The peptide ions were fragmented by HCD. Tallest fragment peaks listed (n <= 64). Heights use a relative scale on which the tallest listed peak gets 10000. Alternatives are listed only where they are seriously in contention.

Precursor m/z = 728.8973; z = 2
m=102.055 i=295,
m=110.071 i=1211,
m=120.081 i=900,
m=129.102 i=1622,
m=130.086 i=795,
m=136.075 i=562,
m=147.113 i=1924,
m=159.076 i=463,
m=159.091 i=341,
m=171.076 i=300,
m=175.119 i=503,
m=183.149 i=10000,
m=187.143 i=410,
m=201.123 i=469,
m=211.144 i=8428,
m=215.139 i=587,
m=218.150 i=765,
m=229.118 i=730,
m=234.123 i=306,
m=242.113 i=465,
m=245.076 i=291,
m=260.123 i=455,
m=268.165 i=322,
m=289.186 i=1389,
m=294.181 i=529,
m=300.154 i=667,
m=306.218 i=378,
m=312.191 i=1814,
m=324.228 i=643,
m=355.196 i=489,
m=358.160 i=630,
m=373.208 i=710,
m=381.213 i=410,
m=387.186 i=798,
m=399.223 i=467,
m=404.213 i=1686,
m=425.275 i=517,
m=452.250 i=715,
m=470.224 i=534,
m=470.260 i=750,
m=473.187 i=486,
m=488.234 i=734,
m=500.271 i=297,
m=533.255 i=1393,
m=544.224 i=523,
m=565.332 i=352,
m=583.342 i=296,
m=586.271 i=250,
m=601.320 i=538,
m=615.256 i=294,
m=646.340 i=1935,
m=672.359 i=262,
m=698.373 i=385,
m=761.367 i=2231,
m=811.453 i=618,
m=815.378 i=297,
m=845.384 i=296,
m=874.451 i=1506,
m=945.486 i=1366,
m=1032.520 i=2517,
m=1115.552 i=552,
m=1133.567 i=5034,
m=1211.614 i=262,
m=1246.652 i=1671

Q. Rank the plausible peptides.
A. {"LPITSAIDLEDAAK": 0.99}

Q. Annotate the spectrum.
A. y(1) (147.113) | y(2) (218.150) | y(3) (289.186) | y(4) (404.213) | y(5) (533.255) | y(6) (646.340) | y(7) (761.367) | y(8) (874.451) | y(9) (945.486) | y(10) (1032.520) | y(11) (1133.567) | y(12) (1246.652) | y(13)(2+) (672.359) | b(2) (211.144) | b(3) (324.228) | b(4) (425.275) | b(6) (583.342) | b(8) (811.453) | y(1)-H2O (129.102) | y(1)-NH3 (130.086) | y(2)-NH3 (201.123) | y(4)-NH3 (387.186) | y(11)-H2O (1115.552) | b(3)-H2O (306.218) | b(6)-H2O (565.332) | a(2) (183.149) | int SA (159.076) | int IT-CO (187.143) | int IT (215.139) | int ID (229.118) | int TSA-H2O (242.113) | int ED (245.076) | int TSA (260.123) | int PIT-H2O (294.181) | int AID (300.154) | int PIT (312.191) | int DLE (358.160) | int ITSA (373.208) | int PITS (399.223) | int PITSA (470.260) | int DLED (473.187) | imm. E (102.055)

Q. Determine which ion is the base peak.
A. The ion at m/z 183.149 is a(2), corresponding to the first 2 residues (LP), charge 1+, minus CO.

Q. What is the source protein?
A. Succinate--CoA ligase [GDP-forming] subunit beta, mitochondrial (SUCLG2, Q96I99), residues 410 to 423.

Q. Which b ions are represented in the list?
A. b2, b3, b4, b6 and b8.

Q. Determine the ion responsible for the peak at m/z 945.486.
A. m/z 945.486 corresponds to y(9), i.e. the last 9 residues (AIDLEDAAK), charge 1+.